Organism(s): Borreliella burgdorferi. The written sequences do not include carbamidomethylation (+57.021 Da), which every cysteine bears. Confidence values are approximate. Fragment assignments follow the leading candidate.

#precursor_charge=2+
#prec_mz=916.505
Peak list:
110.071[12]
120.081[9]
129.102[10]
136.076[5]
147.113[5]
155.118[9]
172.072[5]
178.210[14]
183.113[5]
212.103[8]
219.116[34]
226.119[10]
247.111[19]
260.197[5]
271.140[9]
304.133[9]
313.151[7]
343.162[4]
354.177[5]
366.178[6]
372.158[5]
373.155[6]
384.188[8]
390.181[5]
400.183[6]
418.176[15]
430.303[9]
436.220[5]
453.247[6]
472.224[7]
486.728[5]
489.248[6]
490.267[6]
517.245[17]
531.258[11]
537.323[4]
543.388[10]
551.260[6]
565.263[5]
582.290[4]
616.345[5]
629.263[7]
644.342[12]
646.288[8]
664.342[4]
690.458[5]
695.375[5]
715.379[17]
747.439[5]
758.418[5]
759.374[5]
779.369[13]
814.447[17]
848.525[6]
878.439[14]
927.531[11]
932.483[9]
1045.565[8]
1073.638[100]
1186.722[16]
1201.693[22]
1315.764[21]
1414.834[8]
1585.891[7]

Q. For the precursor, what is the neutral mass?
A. Evaluating 2 × (m/z − 1.00728) gives 1830.995 Da.

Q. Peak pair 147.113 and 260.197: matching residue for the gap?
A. Delta = 113.084; match: leucine or isoleucine (L/I) (residue mass 113.084).

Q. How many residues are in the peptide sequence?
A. A total of 17 residues.

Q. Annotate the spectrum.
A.
1073.638	y10
219.116	a2
1315.764	y12
247.111	b2
517.245	b5
1186.722	y11
418.176	b4
644.342	internal-PQSAFL
531.258	internal-PQSAF
543.388	y5
226.119	internal-PQ
129.102	y1-H2O
120.081	Imm-F
304.133	b3
430.303	y4
271.140	internal-VGN
1414.834	y13
646.288	b6
384.188	internal-PQSA
313.151	internal-PQS
629.263	b6-NH3
1585.891	y15
453.247	b5-CH4SO
489.248	a5
848.525	y8
400.183	internal-GNVE
147.113	y1
390.181	a4
695.375	b7-CH4SO
183.113	b2-CH4SO
172.072	internal-GN
354.177	b4-CH4SO
260.197	y2
759.374	b7
690.458	y6
582.290	b6-CH4SO
343.162	internal-NVE
537.323	y10++

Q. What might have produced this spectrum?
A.
1) M[+15.9949]VGNVEIPQSAFLAVLK (99%)

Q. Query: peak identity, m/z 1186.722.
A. Identity of m/z 1186.722: y11 - the last 11 residues (IPQSAFLAVLK), charge 1+.

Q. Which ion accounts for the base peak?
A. m/z 1073.638 is due to y10, that is, the last 10 residues (PQSAFLAVLK), charge 1+.

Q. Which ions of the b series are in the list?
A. b2, b3, b4, b5, b6 and b7.

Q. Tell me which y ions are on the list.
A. y1, y2, y4, y5, y6, y8, y10, y11, y12, y13 and y15.